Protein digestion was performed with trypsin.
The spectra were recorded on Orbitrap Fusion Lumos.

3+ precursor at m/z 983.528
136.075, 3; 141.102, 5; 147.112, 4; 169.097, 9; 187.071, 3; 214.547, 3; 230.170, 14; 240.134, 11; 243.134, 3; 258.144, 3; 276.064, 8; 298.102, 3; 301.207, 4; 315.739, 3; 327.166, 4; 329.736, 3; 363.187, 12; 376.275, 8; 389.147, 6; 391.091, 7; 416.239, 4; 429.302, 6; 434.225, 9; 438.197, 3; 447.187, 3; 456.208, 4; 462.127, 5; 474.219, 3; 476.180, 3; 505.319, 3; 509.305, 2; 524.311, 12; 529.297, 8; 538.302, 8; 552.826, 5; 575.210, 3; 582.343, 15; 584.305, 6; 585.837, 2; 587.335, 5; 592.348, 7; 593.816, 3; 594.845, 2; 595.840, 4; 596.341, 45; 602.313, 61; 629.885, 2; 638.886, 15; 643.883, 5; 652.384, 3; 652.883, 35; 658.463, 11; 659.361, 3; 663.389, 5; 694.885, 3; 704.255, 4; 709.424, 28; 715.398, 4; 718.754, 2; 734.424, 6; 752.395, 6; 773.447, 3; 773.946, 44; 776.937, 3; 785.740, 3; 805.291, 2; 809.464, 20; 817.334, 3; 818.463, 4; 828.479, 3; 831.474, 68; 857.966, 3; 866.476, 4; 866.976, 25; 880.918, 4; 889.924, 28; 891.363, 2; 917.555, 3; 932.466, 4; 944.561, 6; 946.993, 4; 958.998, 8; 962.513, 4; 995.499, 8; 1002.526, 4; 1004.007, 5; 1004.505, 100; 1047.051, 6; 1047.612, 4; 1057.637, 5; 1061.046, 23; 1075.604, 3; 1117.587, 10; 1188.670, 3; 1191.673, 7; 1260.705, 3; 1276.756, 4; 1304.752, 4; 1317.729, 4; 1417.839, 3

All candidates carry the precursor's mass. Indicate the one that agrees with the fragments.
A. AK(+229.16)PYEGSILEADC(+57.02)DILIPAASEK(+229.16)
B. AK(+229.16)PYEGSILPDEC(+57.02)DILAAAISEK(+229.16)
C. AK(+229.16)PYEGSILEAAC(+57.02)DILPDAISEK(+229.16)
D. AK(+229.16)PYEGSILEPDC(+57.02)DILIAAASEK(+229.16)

The answer is A.

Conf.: 0.99
Marked peaks: immonium Y (136.075) | cleaved tag (230.170) | PAA internal (240.134) | GSI internal (258.144) | PAAS internal (327.166) | y1+ (376.275) | C(+57.02)DI internal (389.147) | DC(+57.02)D internal (391.091) | y6++ (416.239) | b2+ (429.302) | PYEG internal (447.187) | PAASE internal (456.208) | ADC(+57.02)D internal (462.127) | y2+ (505.319) | b8-H2O++ (529.297) | b8++ (538.302) | b9-H2O++ (585.837) | y3+ (592.348) | b9++ (594.845) | b10++ (659.361) | y4+ (663.389) | b11++ (694.885) | y5+ (734.424) | b12++ (752.395) | b5+ (818.463) | y6+ (831.474) | b14-H2O++ (880.918) | b14++ (889.924) | y7+ (944.561) | b7+ (962.513) | y8+ (1057.637) | b8+ (1075.604) | b9+ (1188.670) | b10+ (1317.729)